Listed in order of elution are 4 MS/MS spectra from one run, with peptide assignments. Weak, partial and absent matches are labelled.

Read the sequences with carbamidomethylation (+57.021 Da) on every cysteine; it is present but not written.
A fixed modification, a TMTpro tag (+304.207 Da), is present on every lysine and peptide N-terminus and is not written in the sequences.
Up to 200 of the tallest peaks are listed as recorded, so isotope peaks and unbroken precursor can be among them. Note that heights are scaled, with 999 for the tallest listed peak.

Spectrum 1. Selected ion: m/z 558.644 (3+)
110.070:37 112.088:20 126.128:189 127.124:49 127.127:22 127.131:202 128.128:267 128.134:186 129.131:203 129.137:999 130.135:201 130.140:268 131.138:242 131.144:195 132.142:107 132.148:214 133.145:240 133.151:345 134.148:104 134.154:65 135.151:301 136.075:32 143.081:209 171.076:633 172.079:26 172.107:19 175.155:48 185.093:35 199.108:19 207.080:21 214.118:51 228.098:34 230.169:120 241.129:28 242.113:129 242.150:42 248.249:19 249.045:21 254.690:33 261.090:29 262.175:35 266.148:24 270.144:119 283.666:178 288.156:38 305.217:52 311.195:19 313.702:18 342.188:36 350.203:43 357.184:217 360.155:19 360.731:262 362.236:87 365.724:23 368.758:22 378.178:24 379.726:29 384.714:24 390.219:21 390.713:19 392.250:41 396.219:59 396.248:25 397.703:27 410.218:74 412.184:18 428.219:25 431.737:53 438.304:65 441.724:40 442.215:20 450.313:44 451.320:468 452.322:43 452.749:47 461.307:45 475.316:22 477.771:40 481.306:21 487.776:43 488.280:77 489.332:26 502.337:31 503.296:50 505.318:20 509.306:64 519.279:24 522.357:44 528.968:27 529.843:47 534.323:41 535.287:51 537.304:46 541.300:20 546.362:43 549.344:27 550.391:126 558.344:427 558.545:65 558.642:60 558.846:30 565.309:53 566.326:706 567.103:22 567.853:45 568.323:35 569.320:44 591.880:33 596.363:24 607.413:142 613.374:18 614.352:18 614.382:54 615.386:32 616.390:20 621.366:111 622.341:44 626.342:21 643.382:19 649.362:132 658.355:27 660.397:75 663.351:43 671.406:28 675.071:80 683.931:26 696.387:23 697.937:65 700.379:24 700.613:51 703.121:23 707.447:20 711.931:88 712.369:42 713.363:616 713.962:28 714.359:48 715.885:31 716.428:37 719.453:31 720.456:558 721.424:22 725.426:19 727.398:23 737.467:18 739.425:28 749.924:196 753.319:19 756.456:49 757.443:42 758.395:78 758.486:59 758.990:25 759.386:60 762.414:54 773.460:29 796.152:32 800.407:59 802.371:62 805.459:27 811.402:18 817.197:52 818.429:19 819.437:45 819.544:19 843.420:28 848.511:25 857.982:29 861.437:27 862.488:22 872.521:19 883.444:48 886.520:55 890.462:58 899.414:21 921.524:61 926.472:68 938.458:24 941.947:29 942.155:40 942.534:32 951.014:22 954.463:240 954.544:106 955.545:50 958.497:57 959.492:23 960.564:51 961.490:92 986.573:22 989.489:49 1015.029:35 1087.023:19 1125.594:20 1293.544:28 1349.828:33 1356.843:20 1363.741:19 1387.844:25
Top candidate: GFGM(+15.99)P(+15.99)GAP(+15.99)GVK
Match probability: 75%
Annotated peaks:
mz,ion
126.128,tag reporter
127.124,tag reporter
127.127,tag reporter
127.131,tag reporter
128.128,tag reporter
128.134,tag reporter
129.131,tag reporter
129.137,tag reporter
130.135,tag reporter
130.140,tag reporter
131.138,tag reporter
131.144,tag reporter
132.142,tag reporter
132.148,tag reporter
133.145,tag reporter
133.151,tag reporter
134.148,tag reporter
134.154,tag reporter
135.151,tag reporter
242.113,int. P(+15.99)GA
270.144,int. P(+15.99)GV
305.217,whole tag
360.731,y4 2+
362.236,b1
396.248,y5 2+
412.184,int. P(+15.99)GAP(+15.99)G
451.320,y1
452.322,y1 isotope
481.306,a2
509.306,b2
550.391,y2
558.642,p 3+
566.326,b3
607.413,y3
649.362,b4-CH4SO
713.363,b4
714.359,b4 isotope
720.456,y4
762.414,b5-CH4SO
819.437,b6-CH4SO
848.511,y6
883.444,b6
926.472,a7
954.463,b7

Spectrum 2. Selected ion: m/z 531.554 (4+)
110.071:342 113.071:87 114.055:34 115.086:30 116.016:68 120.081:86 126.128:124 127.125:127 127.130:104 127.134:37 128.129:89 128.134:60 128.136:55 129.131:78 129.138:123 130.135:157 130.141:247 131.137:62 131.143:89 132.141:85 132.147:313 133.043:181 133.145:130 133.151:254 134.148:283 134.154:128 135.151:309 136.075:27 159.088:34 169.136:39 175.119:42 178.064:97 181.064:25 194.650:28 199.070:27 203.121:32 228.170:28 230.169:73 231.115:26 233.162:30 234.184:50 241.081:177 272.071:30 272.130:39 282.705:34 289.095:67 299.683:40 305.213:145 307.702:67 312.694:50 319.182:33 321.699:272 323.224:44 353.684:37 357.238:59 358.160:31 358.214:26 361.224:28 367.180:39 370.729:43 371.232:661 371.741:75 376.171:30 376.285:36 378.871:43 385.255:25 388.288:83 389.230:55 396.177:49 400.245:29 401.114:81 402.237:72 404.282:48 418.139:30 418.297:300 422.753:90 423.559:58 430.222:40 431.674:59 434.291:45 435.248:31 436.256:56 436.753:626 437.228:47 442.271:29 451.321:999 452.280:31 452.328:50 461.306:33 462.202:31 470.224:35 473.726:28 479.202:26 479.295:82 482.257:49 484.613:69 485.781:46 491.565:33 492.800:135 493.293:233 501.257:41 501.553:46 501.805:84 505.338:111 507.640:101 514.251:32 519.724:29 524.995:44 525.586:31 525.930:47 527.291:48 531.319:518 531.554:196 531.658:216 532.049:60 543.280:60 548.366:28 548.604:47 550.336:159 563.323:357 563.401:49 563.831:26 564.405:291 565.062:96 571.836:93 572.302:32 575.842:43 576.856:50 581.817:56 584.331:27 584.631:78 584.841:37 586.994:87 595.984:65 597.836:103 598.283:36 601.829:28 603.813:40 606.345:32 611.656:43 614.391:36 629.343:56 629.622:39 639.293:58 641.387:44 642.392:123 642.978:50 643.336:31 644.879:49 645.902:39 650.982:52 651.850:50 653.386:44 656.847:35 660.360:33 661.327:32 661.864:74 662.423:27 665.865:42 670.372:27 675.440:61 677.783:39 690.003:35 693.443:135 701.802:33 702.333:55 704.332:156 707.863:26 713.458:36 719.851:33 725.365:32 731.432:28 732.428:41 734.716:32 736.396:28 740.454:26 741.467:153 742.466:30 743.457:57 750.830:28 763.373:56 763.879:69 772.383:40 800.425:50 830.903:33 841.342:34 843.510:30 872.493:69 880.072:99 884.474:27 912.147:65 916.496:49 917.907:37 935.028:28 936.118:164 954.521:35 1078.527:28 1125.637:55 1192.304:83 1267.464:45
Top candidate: VTHVMIRCQ(+0.98)ELK
Match probability: 90%
Annotated peaks:
mz,ion
110.071,H immonium
126.128,tag reporter
127.125,tag reporter
127.130,tag reporter
127.134,tag reporter
128.129,tag reporter
128.134,tag reporter
128.136,tag reporter
129.131,tag reporter
129.138,tag reporter
130.135,tag reporter
130.141,tag reporter
131.137,tag reporter
131.143,tag reporter
132.141,tag reporter
132.147,tag reporter
133.043,C(cam) immonium
133.145,tag reporter
133.151,tag reporter
134.148,tag reporter
134.154,tag reporter
135.151,tag reporter
203.121,int. VM-CO
231.115,int. VM
282.705,y2 2+
305.213,whole tag
312.694,b3-H2O 2+
321.699,b3 2+
371.232,b4 2+
376.285,a1
404.282,b1
430.222,int. IRC
434.291,y1-NH3
436.753,b5 2+
451.321,y1
452.328,y1 isotope
493.293,b6 2+
505.338,b2
527.291,p-NH3 4+
531.554,p 4+
564.405,y2
614.391,a3
642.392,b3
675.440,y3-H2O
693.443,y3
713.458,a4
741.467,b4
742.466,b4 isotope
872.493,b5

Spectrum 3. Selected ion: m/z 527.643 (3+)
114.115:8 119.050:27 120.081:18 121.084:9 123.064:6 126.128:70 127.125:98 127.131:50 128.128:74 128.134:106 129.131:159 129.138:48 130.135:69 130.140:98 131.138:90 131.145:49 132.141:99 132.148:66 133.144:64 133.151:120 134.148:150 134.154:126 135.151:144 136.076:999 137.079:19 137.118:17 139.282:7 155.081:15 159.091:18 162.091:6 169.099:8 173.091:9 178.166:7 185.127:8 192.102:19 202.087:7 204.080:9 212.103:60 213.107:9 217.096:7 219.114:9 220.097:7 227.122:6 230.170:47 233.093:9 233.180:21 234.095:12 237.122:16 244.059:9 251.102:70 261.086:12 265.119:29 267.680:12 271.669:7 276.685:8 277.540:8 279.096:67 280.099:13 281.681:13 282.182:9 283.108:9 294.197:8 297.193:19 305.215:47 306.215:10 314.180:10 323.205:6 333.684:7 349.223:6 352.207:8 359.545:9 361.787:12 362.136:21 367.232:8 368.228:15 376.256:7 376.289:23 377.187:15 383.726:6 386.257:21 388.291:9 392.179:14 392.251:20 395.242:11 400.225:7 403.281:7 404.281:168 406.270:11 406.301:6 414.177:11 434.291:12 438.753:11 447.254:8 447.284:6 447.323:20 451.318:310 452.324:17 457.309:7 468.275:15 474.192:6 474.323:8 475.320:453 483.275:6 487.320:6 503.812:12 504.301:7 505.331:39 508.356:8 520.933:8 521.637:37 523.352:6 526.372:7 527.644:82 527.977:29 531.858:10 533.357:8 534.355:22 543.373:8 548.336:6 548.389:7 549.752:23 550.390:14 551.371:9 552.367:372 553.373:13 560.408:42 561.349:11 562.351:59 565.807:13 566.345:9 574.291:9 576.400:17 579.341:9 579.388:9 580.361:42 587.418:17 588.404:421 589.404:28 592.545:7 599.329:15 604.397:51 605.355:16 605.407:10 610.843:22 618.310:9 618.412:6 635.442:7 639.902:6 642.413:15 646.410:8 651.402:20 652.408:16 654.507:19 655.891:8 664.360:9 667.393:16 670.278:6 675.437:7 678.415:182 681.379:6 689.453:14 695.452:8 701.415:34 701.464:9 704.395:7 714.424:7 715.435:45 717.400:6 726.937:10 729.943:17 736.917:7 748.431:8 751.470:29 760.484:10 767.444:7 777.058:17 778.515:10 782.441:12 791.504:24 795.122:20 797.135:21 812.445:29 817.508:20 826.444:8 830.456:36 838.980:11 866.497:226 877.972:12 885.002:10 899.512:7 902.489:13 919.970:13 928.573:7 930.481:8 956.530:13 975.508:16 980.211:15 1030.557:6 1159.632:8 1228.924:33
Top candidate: VAIYDYTK
Match probability: 99%
Annotated peaks:
mz,ion
126.128,tag reporter
127.125,tag reporter
127.131,tag reporter
128.128,tag reporter
128.134,tag reporter
129.131,tag reporter
129.138,tag reporter
130.135,tag reporter
130.140,tag reporter
131.138,tag reporter
131.145,tag reporter
132.141,tag reporter
132.148,tag reporter
133.144,tag reporter
133.151,tag reporter
134.148,tag reporter
134.154,tag reporter
135.151,tag reporter
136.076,Y immonium
137.079,Y immonium isotope
185.127,int. AI
237.122,int. YT-CO
251.102,int. YD-CO
265.119,int. YT
267.680,y2-H2O 2+
276.685,y2 2+
279.096,int. YD
280.099,int. YD isotope
305.215,whole tag
306.215,whole tag isotope
376.289,a1
392.179,int. IYD
404.281,b1
434.291,y1-NH3
447.323,a2
451.318,y1
452.324,y1 isotope
457.309,b2-H2O
475.320,b2
521.637,p-H2O 3+
527.644,p 3+
527.977,p 3+ isotope
534.355,y2-H2O
552.367,y2
553.373,y2 isotope
560.408,a3
588.404,b3
589.404,b3 isotope
715.435,y3
751.470,b4
812.445,y4-H2O
830.456,y4
866.497,b5
975.508,y5-H2O
1159.632,y7-H2O

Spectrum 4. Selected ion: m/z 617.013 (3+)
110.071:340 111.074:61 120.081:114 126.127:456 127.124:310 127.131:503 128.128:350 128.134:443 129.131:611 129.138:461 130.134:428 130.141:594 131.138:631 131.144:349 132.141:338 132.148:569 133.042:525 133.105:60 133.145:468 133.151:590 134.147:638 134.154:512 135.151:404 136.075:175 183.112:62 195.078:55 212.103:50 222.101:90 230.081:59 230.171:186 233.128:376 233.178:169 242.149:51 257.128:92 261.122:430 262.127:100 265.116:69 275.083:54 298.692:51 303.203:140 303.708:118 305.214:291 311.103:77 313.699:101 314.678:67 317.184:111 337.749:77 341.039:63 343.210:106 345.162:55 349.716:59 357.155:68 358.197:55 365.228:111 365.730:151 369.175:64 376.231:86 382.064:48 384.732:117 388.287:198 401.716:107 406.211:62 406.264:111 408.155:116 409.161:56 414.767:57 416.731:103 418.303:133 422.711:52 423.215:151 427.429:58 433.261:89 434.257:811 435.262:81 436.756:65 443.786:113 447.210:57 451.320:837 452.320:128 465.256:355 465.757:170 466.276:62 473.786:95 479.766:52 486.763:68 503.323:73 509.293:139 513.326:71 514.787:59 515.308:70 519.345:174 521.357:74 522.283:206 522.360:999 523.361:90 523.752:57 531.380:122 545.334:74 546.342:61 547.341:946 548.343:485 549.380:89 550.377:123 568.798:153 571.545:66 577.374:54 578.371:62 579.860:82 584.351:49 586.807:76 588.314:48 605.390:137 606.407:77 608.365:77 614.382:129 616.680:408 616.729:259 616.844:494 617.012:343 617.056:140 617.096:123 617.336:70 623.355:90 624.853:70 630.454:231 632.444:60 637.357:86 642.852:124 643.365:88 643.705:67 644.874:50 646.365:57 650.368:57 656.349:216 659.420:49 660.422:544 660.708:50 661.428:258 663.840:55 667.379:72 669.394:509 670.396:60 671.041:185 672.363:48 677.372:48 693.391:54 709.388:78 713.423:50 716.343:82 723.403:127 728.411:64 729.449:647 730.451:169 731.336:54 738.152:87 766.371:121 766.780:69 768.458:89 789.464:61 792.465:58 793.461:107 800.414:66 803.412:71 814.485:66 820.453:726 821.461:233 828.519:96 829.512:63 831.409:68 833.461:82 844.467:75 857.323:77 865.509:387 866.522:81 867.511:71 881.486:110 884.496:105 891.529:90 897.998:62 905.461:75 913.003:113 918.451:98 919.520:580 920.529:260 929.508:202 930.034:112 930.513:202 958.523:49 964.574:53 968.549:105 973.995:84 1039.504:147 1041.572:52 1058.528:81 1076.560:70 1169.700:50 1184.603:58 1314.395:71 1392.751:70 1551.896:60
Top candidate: EIICVPYM(+15.99)AK isolated at M+1
Match probability: 75%
Competing matches: ELICVPYM(+15.99)AK isolated at M+1 - 20%
Annotated peaks (first sequence):
mz,ion
126.127,tag reporter
127.124,tag reporter
127.131,tag reporter
128.128,tag reporter
128.134,tag reporter
129.131,tag reporter
129.138,tag reporter
130.134,tag reporter
130.141,tag reporter
131.138,tag reporter
131.144,tag reporter
132.141,tag reporter
132.148,tag reporter
133.042,C(cam) immonium
133.145,tag reporter
133.151,tag reporter
134.147,tag reporter
134.154,tag reporter
135.151,tag reporter
136.075,Y immonium
305.214,whole tag
384.732,y4-CH4SO 2+
406.264,a1
408.155,int. PYM(+15.99)
409.161,int. PYM(+15.99) isotope
416.731,y4 2+
433.261,y5-CH4SO 2+
434.257,b1
435.262,b1 isotope
451.320,y1
452.320,y1 isotope
465.256,y5 2+
465.757,y5 2+ isotope
514.787,y6 2+
519.345,a2
522.360,y2
523.361,y2 isotope
547.341,b2
548.343,b2 isotope
605.390,y3-CH4SO
616.680,p 3+
617.012,p 3+ isotope
660.422,b3
661.428,b3 isotope
669.394,y3
670.396,y3 isotope
768.458,y4-CH4SO
792.465,a4
793.461,a4 isotope
820.453,b4
821.461,b4 isotope
865.509,y5-CH4SO
891.529,a5
919.520,b5
920.529,b5 isotope
929.508,y5
930.513,y5 isotope
964.574,y6-CH4SO

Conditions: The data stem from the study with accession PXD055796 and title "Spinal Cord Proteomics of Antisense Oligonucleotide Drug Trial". The analysed material came from Homo sapiens. Sample conditions: run type: fraction series; material: spinal cord tissue; extract: high-pH reversed-phase peptide fraction; fraction: 06. Proteins were digested with trypsin. The instrument in this experiment was Orbitrap Astral; ions were fragmented by HCD.